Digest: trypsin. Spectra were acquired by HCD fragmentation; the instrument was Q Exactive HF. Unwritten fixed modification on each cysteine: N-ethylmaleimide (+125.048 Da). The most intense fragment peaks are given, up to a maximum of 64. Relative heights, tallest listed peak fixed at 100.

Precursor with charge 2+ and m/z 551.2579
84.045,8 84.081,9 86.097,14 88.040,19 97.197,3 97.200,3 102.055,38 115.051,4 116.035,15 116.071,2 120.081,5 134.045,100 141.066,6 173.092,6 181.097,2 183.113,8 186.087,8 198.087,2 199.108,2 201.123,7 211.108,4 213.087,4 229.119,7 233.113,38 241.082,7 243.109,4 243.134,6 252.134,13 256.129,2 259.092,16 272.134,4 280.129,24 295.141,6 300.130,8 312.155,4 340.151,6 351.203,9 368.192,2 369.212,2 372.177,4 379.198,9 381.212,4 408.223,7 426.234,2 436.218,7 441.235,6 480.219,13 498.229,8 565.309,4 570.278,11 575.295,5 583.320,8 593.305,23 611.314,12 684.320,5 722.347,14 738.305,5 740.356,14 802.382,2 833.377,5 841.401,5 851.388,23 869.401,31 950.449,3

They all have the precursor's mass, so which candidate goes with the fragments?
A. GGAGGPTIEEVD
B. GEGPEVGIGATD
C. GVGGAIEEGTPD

Which one? A, GGAGGPTIEEVD. Matches among the b and y ions: 11 for A, 1 for B and 1 for C.

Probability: 99%
Peak labels:
- Imm-E-H2O, 84.045
- Imm-L/I, 86.097
- Imm-D, 88.040
- Imm-E, 102.055
- b2, 115.051
- y1-H2O, 116.035
- y1, 134.045
- int PT-H2O, 181.097
- b3, 186.087
- int PT, 199.108
- int EV-CO, 201.123
- int EV-H2O, 211.108
- int EV, 229.119
- y2, 233.113
- int EE-H2O, 241.082
- b4, 243.109
- int IE, 243.134
- int GPT, 256.129
- int EE, 259.092
- a5, 272.134
- b5, 300.130
- int GPTI, 369.212
- int IEE, 372.177
- int PTIE, 441.235
- b7-H2O, 480.219
- b7, 498.229
- int PTIEE, 570.278
- a8, 583.320
- b8-H2O, 593.305
- b8, 611.314
- b9-H2O, 722.347
- b9, 740.356
- y7, 802.382
- y8-H2O, 841.401
- b10-H2O, 851.388
- b10, 869.401
- b11-H2O, 950.449